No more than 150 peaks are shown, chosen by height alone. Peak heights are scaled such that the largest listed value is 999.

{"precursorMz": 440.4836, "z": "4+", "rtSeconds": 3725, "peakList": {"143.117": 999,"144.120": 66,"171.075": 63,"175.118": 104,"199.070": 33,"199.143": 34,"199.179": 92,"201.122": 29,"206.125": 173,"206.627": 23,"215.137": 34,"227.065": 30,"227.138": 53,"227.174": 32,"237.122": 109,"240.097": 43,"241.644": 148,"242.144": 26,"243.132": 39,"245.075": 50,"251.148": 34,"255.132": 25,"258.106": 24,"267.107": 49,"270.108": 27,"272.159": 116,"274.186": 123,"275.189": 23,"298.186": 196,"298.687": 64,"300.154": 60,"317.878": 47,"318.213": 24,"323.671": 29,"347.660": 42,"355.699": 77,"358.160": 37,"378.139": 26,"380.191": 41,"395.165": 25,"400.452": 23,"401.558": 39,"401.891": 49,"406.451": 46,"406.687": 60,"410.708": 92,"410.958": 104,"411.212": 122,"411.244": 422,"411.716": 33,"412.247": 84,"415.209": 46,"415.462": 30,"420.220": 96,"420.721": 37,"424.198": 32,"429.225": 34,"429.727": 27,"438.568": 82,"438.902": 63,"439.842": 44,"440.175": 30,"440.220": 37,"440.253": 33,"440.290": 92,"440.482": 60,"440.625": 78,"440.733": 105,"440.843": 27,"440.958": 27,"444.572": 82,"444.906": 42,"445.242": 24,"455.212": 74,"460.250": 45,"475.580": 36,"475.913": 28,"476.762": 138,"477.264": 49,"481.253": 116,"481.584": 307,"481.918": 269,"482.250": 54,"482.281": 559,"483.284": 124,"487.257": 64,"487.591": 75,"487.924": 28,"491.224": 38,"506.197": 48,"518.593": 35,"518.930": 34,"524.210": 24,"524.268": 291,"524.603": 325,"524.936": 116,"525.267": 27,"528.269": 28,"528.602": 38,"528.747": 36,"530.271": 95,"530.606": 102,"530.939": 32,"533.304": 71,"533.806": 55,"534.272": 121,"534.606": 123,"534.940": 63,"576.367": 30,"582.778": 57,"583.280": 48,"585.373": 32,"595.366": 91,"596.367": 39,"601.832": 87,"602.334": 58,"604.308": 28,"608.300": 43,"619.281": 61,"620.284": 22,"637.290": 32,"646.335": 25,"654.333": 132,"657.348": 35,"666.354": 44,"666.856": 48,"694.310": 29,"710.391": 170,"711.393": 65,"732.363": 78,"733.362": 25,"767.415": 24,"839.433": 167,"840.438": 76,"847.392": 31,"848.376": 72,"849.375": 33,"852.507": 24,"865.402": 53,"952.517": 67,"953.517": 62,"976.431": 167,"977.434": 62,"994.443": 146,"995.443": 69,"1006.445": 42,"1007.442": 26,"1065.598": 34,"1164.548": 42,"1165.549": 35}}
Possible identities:
- [Carbamidomethyl]-LEQEHLLEDIAHVR, probability 0.75
- LE[Carbamidomethyl]QEHLLEDIAHVR, probability 0.10
Positional isomers that this scan does not fully resolve.
Organism: Homo sapiens; Precursor neutral mass: 1757.905 Da
Marked peaks for the leading candidate: {"143.12": "a1", "482.28": "y4", "411.24": "y3", "298.19": "y5++", "206.13": "y3++", "710.39": "y6", "839.43": "y7", "241.64": "y4++", "476.76": "y8++", "483.28": "y4 M+1", "274.19": "y2", "411.21": "y7-H2O++", "272.16": "a2", "440.73": "p++++ M+1", "175.12": "y1", "530.61": "y13+++ M+1", "420.22": "y7++", "530.27": "y13+++", "199.18": "internal-LL-CO", "595.37": "y5", "601.83": "y10++", "412.25": "y3 M+1", "444.57": "y11+++", "355.70": "y6++", "840.44": "y7 M+1", "487.59": "y12+++ M+1", "533.30": "y9++", "952.52": "y8", "144.12": "a1 M+1", "711.39": "y6 M+1", "487.26": "y12+++", "298.69": "y5++ M+1", "953.52": "y8 M+1", "440.48": "p++++", "300.15": "b2", "602.33": "y10++ M+1", "582.78": "b9++", "533.81": "y9++ M+1", "245.08": "internal-ED", "401.89": "y10+++ M+1", "477.26": "y8++ M+1", "267.11": "internal-EH", "583.28": "b9++ M+1", "666.86": "y11++ M+1", "666.35": "y11++", "240.10": "internal-EQ-H2O", "444.91": "y11+++ M+1", "347.66": "b5++", "1164.55": "b9", "380.19": "internal-EHL", "596.37": "y5 M+1", "401.56": "y10+++", "243.13": "internal-LE", "358.16": "internal-LED", "420.72": "y7++ M+1", "657.35": "y11-H2O++", "1165.55": "b9 M+1", "251.15": "internal-HL", "1065.60": "y9", "215.14": "internal-LE-CO", "411.72": "y7-H2O++ M+1", "227.17": "internal-LL", "530.94": "y13+++ M+2", "227.07": "internal-ED-H2O", "694.31": "b5", "487.92": "y12+++ M+2", "242.14": "y4++ M+1", "395.17": "internal-QEH", "524.21": "internal-EQEH", "445.24": "y11+++ M+2", "258.11": "internal-EQ", "206.63": "y3++ M+1", "275.19": "y2 M+1"}

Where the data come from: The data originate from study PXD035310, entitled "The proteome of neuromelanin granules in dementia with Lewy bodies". Organism of origin: Homo sapiens. The digestion used trypsin. Instrument: Orbitrap Fusion Lumos (fragmentation by HCD).